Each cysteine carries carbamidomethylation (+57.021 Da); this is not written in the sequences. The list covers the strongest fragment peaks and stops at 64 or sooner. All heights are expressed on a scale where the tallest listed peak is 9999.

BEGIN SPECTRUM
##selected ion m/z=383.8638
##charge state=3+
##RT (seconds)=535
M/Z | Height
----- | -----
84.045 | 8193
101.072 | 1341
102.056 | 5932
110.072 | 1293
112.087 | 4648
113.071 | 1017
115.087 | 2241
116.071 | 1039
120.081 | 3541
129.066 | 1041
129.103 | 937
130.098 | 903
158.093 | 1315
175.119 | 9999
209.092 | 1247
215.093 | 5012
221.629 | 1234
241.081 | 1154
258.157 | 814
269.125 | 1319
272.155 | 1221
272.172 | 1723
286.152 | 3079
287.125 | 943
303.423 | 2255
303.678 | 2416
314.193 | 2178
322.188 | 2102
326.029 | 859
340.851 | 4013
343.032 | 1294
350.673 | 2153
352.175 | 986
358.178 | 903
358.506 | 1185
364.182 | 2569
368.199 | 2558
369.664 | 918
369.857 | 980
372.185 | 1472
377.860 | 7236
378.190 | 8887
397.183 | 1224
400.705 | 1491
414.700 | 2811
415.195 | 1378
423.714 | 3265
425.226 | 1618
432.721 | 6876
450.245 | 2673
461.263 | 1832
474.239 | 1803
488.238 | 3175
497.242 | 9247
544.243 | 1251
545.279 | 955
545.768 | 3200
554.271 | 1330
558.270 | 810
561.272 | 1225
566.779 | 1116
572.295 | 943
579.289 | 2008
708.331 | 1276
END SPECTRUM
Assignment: REREEQFR [99%]
Chemical formula: C47H76N18O16; Theoretical neutral mass: 1148.5687 Da; Precursor mass error: +0.8 ppm; Explained intensity: 63%; Backbone bonds with an ion: 7 of 7; Taxon: Candidatus Nitrospira; Precursor neutral mass: 1148.570 Da
Fragment annotation:
- 84.045: imm(E-H2O)
- 101.072: imm(Q)
- 102.056: imm(E)
- 112.087: imm(R-NH3)
- 120.081: imm(F)
- 158.093: y1-NH3
- 175.119: y1
- 221.629: b3++
- 258.157: a2
- 269.125: b2-NH3
- 286.152: b2
- 322.188: y2
- 350.673: b5++
- 377.860: precursor-H2O+++
- 378.190: precursor-NH3+++
- 397.183: int ERE-H2O
- 414.700: b6++
- 415.195: int ERE
- 423.714: y6-H2O++
- 425.226: b3-NH3
- 432.721: y6++
- 450.245: y3
- 488.238: b7++
- 497.242: y7++
- 554.271: b4-NH3
- 579.289: y4
- 708.331: y5

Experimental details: The sample material stems from Candidatus Nitrospira inopinata. Proteins were digested with trypsin. MS instrument: Q Exactive HF | fragmentation: HCD.